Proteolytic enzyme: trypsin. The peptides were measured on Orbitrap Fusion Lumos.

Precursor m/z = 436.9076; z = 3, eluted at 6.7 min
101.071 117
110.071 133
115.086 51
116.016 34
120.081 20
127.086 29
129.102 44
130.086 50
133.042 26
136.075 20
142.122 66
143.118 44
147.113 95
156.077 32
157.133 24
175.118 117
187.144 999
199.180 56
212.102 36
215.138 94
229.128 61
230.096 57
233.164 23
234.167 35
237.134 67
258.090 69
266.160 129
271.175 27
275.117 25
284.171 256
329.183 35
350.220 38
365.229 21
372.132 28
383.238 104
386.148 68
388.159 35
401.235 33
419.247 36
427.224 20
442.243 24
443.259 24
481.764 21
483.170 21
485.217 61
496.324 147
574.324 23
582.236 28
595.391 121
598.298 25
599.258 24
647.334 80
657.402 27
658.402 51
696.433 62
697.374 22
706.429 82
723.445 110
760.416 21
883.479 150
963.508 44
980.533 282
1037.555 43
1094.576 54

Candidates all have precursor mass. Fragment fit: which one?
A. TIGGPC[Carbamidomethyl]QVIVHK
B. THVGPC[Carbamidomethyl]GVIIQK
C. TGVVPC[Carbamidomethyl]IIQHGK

Best fit: A

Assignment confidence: firm
Assignments: 101.071 -> imm Q | 110.071 -> imm H | 129.102 -> y1-H2O | 130.086 -> y1-NH3 | 133.042 -> imm C(cam) | 147.113 -> y1 | 187.144 -> a2 | 212.102 -> int. GGP | 215.138 -> b2 | 230.096 -> int. PC[Carbamidomethyl]-CO | 237.134 -> int. VH | 258.090 -> int. PC[Carbamidomethyl] | 266.160 -> y2-H2O | 284.171 -> y2 | 329.183 -> b4 | 350.220 -> int. IVH | 365.229 -> y3-H2O | 372.132 -> int. GGPC[Carbamidomethyl] | 383.238 -> y3 | 386.148 -> int. PC[Carbamidomethyl]Q | 442.243 -> y7^2 | 485.217 -> int. PC[Carbamidomethyl]QV | 496.324 -> y4 | 595.391 -> y5 | 598.298 -> int. PC[Carbamidomethyl]QVI | 706.429 -> y6-NH3 | 723.445 -> y6 | 883.479 -> y7 | 963.508 -> y8-NH3 | 980.533 -> y8 | 1037.555 -> y9 | 1094.576 -> y10